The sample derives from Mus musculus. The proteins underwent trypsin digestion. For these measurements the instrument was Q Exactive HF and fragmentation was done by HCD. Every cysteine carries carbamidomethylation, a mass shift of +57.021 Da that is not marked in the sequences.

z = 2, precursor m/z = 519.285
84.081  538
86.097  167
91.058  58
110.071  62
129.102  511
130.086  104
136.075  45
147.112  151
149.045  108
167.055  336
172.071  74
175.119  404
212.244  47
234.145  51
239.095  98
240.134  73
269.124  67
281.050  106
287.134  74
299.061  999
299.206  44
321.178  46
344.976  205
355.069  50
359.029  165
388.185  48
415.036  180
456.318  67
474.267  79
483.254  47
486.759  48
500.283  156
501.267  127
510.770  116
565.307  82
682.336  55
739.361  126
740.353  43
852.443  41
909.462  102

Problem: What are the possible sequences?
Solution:
* KGIGPTYSSK (99%)

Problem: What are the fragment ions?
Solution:
K-NH3 immonium: 84.081
L/I immonium: 86.097
y_1-H2O: 129.102
y_1-NH3: 130.086
Y immonium: 136.075
y_1: 147.112
y_2: 234.145
b_3: 299.206
y_3: 321.178
parent-NH3++: 510.770
y_6: 682.336
y_7: 739.361
y_8: 852.443
y_9: 909.462

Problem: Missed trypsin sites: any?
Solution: Yes; the enzyme missed 1, after K1.